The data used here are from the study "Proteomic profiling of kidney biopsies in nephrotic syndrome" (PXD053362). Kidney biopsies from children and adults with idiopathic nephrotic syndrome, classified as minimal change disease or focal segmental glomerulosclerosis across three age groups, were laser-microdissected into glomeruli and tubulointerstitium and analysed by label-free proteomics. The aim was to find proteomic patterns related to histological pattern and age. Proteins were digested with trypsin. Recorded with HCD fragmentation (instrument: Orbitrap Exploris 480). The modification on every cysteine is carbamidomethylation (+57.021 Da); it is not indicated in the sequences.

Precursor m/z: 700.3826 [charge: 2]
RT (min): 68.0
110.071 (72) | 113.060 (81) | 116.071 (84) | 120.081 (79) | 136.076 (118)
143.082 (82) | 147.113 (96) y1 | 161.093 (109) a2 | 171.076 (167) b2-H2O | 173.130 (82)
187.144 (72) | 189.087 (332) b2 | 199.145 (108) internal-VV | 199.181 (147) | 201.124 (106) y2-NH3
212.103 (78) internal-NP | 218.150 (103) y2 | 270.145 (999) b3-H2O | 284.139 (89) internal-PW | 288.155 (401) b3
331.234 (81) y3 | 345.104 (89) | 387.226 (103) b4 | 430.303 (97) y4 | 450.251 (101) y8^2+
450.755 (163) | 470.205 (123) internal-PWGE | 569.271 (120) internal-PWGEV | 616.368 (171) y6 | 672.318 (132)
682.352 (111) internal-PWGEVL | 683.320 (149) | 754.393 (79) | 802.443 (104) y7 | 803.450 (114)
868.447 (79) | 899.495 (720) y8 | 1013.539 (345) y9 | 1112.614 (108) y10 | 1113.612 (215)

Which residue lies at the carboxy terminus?
Lysine, i.e. K.

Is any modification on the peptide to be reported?
The answer is no.

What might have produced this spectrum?
STVVNPWGEVLAK
Confidence in the match: confident

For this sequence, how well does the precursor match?
The m/z calculates to 700.3826, so the error is 0.0 ppm.

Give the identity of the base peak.
m/z 270.145 is due to b3-H2O, that is, the first 3 residues (STV), charge 1+ after loss of water.

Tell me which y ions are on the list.
y1, y2, y3, y4, y6, y7, y8, y9 and y10.

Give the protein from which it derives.
Omega-amidase NIT2 (NIT2, Q9NQR4), residues 222 to 234.